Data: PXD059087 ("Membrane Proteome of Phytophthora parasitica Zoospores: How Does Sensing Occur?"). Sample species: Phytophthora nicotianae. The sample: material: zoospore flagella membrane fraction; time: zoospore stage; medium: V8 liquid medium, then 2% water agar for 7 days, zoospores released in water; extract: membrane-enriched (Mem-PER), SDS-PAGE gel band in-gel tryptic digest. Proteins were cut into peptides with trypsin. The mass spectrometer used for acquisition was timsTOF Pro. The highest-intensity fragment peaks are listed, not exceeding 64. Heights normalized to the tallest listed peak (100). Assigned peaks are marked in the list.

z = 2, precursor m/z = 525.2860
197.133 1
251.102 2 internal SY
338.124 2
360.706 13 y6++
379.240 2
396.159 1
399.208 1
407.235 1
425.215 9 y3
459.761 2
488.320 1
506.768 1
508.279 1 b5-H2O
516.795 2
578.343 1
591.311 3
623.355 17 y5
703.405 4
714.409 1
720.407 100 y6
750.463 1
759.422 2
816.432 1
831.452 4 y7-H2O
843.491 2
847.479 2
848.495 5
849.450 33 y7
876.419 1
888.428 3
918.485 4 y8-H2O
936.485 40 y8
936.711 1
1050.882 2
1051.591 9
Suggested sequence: ISEPVVSYR (prob. 99%)
Molecular formula: C47H76N12O15 | Theoretical neutral mass: 1048.5553 Da | Mass error: +2.0 ppm | Matched intensity: 80% | Bond coverage: 5 of 8 | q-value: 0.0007 | Neutral mass: 1048.557 Da